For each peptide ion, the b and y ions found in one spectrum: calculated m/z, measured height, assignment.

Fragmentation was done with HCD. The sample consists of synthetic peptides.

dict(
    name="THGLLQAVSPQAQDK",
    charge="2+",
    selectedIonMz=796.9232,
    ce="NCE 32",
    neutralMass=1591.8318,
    moz=np.array([147.113,239.114,262.140,296.135,390.198,409.219,461.235,502.780,522.303,589.294,650.362,686.347,721.399,746.399,773.379,820.468,872.447,907.500,943.484,1071.543,1132.611,1184.627,1203.648,1297.711,1331.707,1354.733]),
    i=np.array([92,999,147,637,107,521,246,9,323,44,241,854,238,194,690,248,288,174,420,296,37,321,41,87,23,527]),
    ion=["y1","b2","y2","b3","y3","b4","y4","b10++","b5","y5","b6","y6","b7","y14++","y7","b8","y8","b9","y9","y10","b11","y11","b12","y12","b13","y13"]
)

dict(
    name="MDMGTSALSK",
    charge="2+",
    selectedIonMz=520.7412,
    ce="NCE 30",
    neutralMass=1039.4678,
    moz=np.array([147.113,234.145,247.075,347.229,397.707,418.266,505.298,606.346,663.367,794.408,909.435]),
    i=np.array([145,180,762,141,18,60,165,138,726,999,878]),
    ion=["y1","y2","b2","y3","y8++","y4","y5","y6","y7","y8","y9"]
)

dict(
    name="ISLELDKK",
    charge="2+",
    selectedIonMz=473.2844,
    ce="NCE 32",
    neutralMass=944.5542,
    moz=np.array([147.113,201.123,275.208,314.207,316.684,373.226,390.235,416.742,443.250,503.319,556.334,632.361,671.361,745.445,799.456,832.477]),
    i=np.array([84,379,409,13,6,113,114,154,60,212,4,306,14,498,4,999]),
    ion=["y1","b2","y2","b3","y5++","y6++","y3","y7++","b4","y4","b5","y5","b6","y6","b7","y7"]
)

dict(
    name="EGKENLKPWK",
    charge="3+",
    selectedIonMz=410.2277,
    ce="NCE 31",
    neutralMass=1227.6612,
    moz=np.array([147.113,187.071,215.626,333.192,336.172,430.245,448.745,521.806,541.785,550.317,558.340]),
    i=np.array([769,115,74,307,323,999,106,109,165,159,165]),
    ion=["y1","b2","y3++","y2","b6++","y3","b8++","y8++","b9++","y9++","y4"]
)

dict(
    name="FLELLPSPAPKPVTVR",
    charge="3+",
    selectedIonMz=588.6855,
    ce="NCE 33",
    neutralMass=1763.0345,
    moz=np.array([175.119,261.160,286.182,350.229,375.235,390.202,434.274,526.317,571.356,695.411,699.451,713.423,867.541,897.508,1051.626,1065.598]),
    i=np.array([44,40,26,640,23,21,314,185,125,22,999,454,370,115,247,26]),
    ion=["y1","b2","y5++","y6++","y3","b3","y8++","y10++","y5","b13++","y6","b6","y8","b8","y10","b10"]
)

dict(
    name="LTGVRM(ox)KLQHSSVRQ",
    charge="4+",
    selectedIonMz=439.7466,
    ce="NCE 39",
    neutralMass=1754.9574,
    moz=np.array([147.076,152.092,215.139,303.178,357.188,401.734,402.246,477.759,485.270,489.278,514.616,537.303,541.807,548.298,576.310,713.369,802.460,841.427,954.512]),
    i=np.array([141,8,69,60,219,31,111,22,24,403,16,25,22,45,999,480,15,113,25]),
    ion=["y1","y2++","b2","y2","y6++","b7++","y3","y8++","b13+++","y4","y13+++","b14+++","y9++","y14+++","y5","y6","b7","y7","y8"]
)